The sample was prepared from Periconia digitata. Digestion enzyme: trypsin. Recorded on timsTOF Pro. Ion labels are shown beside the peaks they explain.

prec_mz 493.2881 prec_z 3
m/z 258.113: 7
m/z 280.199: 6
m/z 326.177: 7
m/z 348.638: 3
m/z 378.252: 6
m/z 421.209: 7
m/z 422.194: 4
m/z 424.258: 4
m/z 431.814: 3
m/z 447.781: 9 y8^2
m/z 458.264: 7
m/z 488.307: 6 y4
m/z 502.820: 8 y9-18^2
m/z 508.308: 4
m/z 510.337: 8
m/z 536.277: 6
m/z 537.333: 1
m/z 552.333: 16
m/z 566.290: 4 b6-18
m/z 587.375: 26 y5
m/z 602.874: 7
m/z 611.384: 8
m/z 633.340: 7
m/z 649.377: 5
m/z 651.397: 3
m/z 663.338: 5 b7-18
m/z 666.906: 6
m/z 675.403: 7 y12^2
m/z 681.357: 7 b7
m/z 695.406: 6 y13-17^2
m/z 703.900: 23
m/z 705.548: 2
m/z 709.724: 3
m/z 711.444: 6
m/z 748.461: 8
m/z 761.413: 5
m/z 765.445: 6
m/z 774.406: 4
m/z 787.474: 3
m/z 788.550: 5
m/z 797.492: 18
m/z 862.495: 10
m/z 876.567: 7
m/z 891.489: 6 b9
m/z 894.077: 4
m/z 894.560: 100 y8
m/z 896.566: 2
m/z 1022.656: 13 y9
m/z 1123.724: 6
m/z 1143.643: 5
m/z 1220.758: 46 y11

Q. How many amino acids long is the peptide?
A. Length: 14 residues.

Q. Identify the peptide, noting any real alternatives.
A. AGEPTKPPIVELVK
Probability correct: 99%